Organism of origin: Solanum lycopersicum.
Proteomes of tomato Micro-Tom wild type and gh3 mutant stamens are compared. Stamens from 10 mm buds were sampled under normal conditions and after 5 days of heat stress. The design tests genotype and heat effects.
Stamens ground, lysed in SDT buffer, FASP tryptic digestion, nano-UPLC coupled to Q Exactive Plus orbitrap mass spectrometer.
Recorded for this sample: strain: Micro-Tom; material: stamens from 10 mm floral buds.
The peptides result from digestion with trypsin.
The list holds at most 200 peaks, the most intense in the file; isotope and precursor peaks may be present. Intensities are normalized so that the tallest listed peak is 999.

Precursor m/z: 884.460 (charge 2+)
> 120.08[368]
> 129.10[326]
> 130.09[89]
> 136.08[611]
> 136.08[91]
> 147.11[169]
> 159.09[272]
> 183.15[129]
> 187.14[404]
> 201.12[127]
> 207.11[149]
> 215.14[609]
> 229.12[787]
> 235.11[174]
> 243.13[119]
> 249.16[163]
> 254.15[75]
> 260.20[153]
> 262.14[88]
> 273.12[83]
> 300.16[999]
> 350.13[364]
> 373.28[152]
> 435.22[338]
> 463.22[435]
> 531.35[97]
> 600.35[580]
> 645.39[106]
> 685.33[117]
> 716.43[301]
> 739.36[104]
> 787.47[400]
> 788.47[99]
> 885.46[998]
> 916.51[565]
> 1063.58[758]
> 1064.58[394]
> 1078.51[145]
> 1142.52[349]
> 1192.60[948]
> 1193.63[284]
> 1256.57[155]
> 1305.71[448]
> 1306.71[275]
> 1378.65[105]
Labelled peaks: y1 +K = 147.11, y2 +L = 260.20, y3 +L = 373.28, y5 +SA = 531.35, y6 +N = 645.39, y7 +A = 716.43, y8 +A = 787.47, y9 +E = 916.51, y10 +F = 1063.58, y12 +LE = 1305.71, b2 +LD = 229.12, b3 +A = 300.16, b4 +Y = 463.22, y1-H2O = 129.10, y1-NH3 = 130.09, a2 = 201.12, a4 = 435.22, internal AY-CO = 207.11, internal LE-CO = 215.14, internal AY = 235.11, internal LE = 243.13, internal ANS = 273.12, internal DAY = 350.13, immonium F = 120.08, immonium Y = 136.08, y8 isotope = 788.47, y10 isotope = 1064.58, y12 isotope = 1306.71
Best candidate: LDAYLEFEAANSALLK
Confidence: confident
Modifications: none
Molecular formula: C81H126N18O26
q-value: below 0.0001
Protein's organism: Solanum lycopersicum